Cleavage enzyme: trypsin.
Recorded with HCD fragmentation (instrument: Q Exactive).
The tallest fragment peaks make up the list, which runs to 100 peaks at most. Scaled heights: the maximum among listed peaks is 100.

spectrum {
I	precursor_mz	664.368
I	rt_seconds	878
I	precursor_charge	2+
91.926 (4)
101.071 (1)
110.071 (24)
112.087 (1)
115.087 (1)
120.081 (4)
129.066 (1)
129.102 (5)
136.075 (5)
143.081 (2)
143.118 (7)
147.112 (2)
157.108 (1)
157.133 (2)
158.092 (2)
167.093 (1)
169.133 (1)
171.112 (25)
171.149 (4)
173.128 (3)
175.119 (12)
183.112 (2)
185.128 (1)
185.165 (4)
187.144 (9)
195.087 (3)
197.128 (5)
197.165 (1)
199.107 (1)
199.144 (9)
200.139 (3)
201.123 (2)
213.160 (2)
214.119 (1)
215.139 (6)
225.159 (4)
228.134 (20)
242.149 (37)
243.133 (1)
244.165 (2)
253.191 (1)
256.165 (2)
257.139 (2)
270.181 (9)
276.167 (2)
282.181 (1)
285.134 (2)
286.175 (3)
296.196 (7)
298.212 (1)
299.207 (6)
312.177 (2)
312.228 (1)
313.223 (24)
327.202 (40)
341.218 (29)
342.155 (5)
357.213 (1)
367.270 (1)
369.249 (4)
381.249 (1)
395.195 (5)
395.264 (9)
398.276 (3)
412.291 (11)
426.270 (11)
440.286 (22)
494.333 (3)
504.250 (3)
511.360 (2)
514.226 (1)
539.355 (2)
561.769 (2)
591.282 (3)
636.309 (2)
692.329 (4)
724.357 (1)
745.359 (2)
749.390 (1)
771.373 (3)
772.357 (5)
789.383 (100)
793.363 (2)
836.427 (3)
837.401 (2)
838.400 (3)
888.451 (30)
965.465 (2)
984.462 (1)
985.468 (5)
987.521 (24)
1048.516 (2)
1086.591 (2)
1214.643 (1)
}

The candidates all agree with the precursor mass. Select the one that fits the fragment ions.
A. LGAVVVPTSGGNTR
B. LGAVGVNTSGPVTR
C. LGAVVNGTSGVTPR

Answer: A

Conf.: high, 99%
Peak annotations: 101.071 -> int. GA-CO; 112.087 -> immonium R-NH3; 129.066 -> int. GA; 143.118 -> a2; 157.108 -> y1-H2O; 158.092 -> y1-NH3; 169.133 -> int. VP-CO; 171.112 -> b2; 171.149 -> int. VV-CO; 175.119 -> y1; 197.128 -> int. VP; 199.107 -> int. PT; 199.144 -> int. VV; 228.134 -> int. GAV; 242.149 -> b3; 270.181 -> int. AVV; 276.167 -> y2; 296.196 -> int. VVP; 298.212 -> int. VVV; 313.223 -> a4; 327.202 -> int. GAVV; 341.218 -> b4; 369.249 -> int. AVVV; 395.195 -> y8^2; 395.264 -> int. VVVP; 412.291 -> a5; 440.286 -> b5; 504.250 -> y5; 511.360 -> a6; 514.226 -> int. PTSGGN; 539.355 -> b6; 591.282 -> y6; 692.329 -> y7; 771.373 -> y8-H2O; 772.357 -> y8-NH3; 789.383 -> y8; 888.451 -> y9; 987.521 -> y10; 1086.591 -> y11; 1214.643 -> y13